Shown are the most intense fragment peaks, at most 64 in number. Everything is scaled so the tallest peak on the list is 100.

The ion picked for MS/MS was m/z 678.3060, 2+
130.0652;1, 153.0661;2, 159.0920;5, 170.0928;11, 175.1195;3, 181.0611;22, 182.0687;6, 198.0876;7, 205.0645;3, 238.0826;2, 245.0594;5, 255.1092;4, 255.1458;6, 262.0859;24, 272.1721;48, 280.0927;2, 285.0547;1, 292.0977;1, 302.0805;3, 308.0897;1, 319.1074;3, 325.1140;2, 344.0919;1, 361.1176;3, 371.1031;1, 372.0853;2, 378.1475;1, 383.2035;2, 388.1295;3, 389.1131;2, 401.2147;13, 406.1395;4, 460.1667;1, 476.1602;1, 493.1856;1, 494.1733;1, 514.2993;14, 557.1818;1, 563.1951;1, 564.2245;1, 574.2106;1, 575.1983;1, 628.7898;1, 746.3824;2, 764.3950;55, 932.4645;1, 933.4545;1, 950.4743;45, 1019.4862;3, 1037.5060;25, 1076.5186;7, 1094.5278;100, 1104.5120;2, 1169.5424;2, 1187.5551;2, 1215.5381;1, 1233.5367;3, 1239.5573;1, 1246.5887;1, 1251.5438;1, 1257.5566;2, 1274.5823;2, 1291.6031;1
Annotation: y(1) at 175.12, y(2) at 272.17, y(3) at 401.21, y(4) at 514.30, y(6) at 764.40, y(7) at 950.47, y(8) at 1037.51, y(9) at 1094.53, b(2) at 262.09, b(3) at 319.11, b(4) at 406.14, y(2)-NH3 at 255.15, y(3)-H2O at 383.20, y(6)-H2O at 746.38, y(7)-H2O at 932.46, y(7)-NH3 at 933.45, y(8)-H2O at 1019.49, y(9)-H2O at 1076.52, b(2)-CH4SO at 198.09, b(2)-NH3 at 245.06, b(3)-CH4SO at 255.11, b(3)-NH3 at 302.08, b(4)-H2O at 388.13, b(4)-NH3 at 389.11, b(5)-H2O at 574.21, b(5)-NH3 at 575.20, a(4) at 378.15, int M(ox)G at 205.06, int M(ox)GS at 292.10, imm(W) at 159.09
Match: NM(ox)GSWSYIEPR
Estimated probability: 99%
Alternative assignments: none in contention
Precursor error: -0.1 ppm; Cleavages seen: 8 of 10; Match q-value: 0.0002; Organism: Trichoplusia ni

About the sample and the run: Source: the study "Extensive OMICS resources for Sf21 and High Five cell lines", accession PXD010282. The study covers Spodoptera frugiperda and Trichoplusia ni. The sample: strain: High Five; material: cells; extract: tryptic peptides, high pH reversed-phase prefractionated; method: MaxQuant Andromeda peak list, HCD FTMS. Enzyme used for proteolysis: trypsin. Fragment peaks have been charge-reduced to 1+ wherever their charge could be determined.